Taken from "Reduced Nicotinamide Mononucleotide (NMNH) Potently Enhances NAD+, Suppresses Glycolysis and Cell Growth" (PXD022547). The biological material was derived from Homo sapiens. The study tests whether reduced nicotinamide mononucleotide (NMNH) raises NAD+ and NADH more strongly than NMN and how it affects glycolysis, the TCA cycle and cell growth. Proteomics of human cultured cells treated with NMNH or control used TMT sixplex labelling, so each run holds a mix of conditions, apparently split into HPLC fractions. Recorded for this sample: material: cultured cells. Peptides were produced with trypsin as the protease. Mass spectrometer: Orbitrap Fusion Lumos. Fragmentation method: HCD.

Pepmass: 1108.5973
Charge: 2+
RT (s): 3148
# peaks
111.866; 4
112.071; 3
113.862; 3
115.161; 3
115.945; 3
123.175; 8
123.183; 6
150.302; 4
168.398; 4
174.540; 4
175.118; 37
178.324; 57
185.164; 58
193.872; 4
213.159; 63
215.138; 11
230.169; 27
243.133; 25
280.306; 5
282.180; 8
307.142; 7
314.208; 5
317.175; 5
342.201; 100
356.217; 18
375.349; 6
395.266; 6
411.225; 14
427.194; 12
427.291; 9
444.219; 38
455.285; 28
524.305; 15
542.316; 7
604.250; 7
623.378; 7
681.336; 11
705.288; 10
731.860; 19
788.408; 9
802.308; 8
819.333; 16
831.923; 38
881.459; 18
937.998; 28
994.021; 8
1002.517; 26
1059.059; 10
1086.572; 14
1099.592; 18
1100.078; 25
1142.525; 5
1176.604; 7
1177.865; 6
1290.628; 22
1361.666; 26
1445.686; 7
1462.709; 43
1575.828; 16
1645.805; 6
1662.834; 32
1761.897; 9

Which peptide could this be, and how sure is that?
VLELVSITANK[+229.1629]NTC[+57.0215]PGDR
Assignment confidence: secure, 99%
Also possible: none

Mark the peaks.
175.118 = y1; 185.164 = a2; 213.159 = b2; 215.138 = int. IT; 230.169 = intact tag; 243.133 = int. LE; 314.208 = a3; 342.201 = b3; 356.217 = int. LEL; 427.194 = y4-NH3; 427.291 = a4; 444.219 = y4; 455.285 = b4; 604.250 = y5; 623.378 = b6-H2O; 681.336 = y10²⁺; 705.288 = y6; 731.860 = y11²⁺; 788.408 = y12²⁺; 802.308 = y7-NH3; 819.333 = y7; 831.923 = y13²⁺; 881.459 = y14²⁺; 937.998 = y15²⁺; 994.021 = y16-NH3²⁺; 1002.517 = y16²⁺; 1059.059 = y17²⁺; 1099.592 = precursor-H2O²⁺; 1100.078 = precursor-NH3²⁺; 1176.604 = y8; 1290.628 = y9; 1361.666 = y10; 1445.686 = y11-NH3; 1462.709 = y11; 1575.828 = y12; 1645.805 = y13-NH3; 1662.834 = y13; 1761.897 = y14

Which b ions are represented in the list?
b2, b3 and b4.

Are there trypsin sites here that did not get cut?
The number of missed sites is 1: after K11.

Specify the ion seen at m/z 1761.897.
The ion y14 accounts for m/z 1761.897: the last 14 residues (VSITANKNTCPGDR), charge 1+.

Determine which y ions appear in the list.
y1, y4, y5, y6, y7, y8, y9, y10, y11, y12, y13, y14, y15, y16 and y17.